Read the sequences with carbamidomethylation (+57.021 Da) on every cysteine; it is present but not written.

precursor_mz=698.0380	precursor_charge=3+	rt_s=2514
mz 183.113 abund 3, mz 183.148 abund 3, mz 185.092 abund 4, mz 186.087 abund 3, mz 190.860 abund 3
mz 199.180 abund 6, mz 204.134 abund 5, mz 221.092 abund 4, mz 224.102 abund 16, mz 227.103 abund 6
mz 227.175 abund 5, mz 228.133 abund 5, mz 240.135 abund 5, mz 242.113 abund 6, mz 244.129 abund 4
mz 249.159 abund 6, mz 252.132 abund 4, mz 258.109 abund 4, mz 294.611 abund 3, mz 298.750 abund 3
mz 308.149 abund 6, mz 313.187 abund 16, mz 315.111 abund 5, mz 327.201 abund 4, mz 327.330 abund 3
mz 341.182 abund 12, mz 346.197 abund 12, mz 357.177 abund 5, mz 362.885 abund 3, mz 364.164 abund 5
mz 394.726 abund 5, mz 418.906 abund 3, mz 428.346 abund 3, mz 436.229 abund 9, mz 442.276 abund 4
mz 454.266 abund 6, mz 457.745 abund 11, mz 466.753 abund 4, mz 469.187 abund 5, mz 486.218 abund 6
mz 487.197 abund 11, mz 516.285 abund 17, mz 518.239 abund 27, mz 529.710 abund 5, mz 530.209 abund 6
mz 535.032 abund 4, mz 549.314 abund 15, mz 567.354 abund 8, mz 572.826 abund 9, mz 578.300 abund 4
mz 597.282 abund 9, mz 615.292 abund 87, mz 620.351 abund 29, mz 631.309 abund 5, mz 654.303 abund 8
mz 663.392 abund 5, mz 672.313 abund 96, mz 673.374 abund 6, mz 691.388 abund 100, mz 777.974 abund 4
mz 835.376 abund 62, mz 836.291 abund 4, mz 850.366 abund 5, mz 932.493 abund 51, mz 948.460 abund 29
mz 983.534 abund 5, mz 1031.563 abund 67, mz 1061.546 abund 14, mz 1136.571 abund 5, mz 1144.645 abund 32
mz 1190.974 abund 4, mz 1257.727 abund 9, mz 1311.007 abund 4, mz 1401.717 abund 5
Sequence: HGGALLAAPSGVLLYGPPGCGK
How sure: almost certain
PTMs: only the fixed ones
Elemental formula: C94H150N26O26S
Theoretical neutral mass: 2091.0935 Da
Explained intensity: 83%
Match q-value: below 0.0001
Species: Chaetomium thermophilum
Observed mass: 2091.092 Da
Order taken from the database: H1-L5, S10-G11, P18-G19, G21-K22
Peaks accounted for: y2 at 204.134, y3 at 364.164, y5 at 518.239, y6 at 615.292, y6(2+) at 308.149, y7 at 672.313, y8 at 835.376, y9 at 948.460, y10 at 1061.546, y14 at 1401.717, b5 at 436.229, b6 at 549.314, b7 at 620.351, b8 at 691.388, b8(2+) at 346.197, b9(2+) at 394.726, b11 at 932.493, b11(2+) at 466.753, b12 at 1031.563, b12(2+) at 516.285, b13 at 1144.645, b13(2+) at 572.826, b14 at 1257.727, b8-18 at 673.374, b11-18(2+) at 457.745, a8 at 663.392, int. PS at 185.092, int. GGA at 186.087, int. LL-28 at 199.180, int. YG at 221.092, int. PSG-18 at 224.102, int. LL at 227.175, int. AAP at 240.135, int. PSG at 242.113, int. SGV at 244.129, int. GPP at 252.132, int. PGC at 315.111, int. PSGV at 341.182, int. PSGVL at 454.266, int. PPGCG at 469.187, int. PSGVLL at 567.354

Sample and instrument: The specimen is from Thermochaetoides thermophila. The sample: material: purified mitochondrial complex I. Enzymatic digestion was performed using trypsin. These are HCD spectra acquired on Orbitrap Fusion Lumos.